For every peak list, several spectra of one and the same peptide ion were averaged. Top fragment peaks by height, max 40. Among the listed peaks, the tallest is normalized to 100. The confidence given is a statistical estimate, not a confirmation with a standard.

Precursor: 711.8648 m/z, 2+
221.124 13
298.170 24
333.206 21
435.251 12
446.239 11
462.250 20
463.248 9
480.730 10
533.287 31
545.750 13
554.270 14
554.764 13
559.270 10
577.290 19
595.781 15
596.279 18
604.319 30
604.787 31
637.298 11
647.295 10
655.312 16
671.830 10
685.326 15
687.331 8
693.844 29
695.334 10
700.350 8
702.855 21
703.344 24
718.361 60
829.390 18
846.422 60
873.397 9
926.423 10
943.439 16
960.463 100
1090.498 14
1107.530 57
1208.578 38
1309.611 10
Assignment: LTTFNQNAAESVK
How sure: secure, 99%
Mods: none; Formula: C61H99N17O22; Intensity explained: 86%; Bond coverage: 10 of 12; Residues the ladder does not order: S11-K13
Annotation:
  333.206 y3
  462.250 y4
  533.287 y5
  604.319 y6
  718.361 y7
  846.422 y8
  960.463 y9
  480.730 y9²⁺
  1107.530 y10
  554.270 y10²⁺
  1208.578 y11
  604.787 y11²⁺
  1309.611 y12
  655.312 y12²⁺
  463.248 b4
  577.290 b5
  1090.498 b10
  700.350 y7-H2O
  829.390 y8-NH3
  545.750 y10-NH3²⁺
  595.781 y11-H2O²⁺
  596.279 y11-NH3²⁺
  298.170 b3-H2O
  559.270 b5-H2O
  687.331 b6-H2O
  873.397 b8-NH3
  943.439 b9-H2O
  435.251 a4
  702.855 parent-H2O²⁺
  703.344 parent-NH3²⁺
  554.764 y10²⁺ 13C

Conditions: The analysed material came from Zea mays. How were the ions fragmented? By CID.